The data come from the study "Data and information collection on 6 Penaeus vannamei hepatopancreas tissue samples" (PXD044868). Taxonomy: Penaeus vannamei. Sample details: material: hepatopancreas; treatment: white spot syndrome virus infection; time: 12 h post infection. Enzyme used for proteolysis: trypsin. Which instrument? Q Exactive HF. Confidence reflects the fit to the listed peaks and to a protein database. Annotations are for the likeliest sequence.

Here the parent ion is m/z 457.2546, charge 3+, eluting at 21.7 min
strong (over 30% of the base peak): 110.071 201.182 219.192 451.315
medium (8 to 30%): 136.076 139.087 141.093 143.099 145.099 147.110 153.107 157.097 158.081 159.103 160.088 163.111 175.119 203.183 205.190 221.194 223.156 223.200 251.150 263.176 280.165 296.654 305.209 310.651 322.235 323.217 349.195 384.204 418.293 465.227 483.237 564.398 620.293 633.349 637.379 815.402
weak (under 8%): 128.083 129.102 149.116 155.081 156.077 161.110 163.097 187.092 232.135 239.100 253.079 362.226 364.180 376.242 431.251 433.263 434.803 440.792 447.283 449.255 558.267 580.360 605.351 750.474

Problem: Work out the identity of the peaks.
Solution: H immonium (110.071) | a2 (223.156) | b2 (251.150) | b5 2+ (310.651) | b3-H2O (364.180) | y1 (451.315) | b4-H2O (465.227) | b4 (483.237) | y2 (580.360) | b5 (620.293) | y3 (637.379) | y4 (750.474)

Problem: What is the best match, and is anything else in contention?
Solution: HLMTHLGEK(itraq8)
Estimated confidence: very strong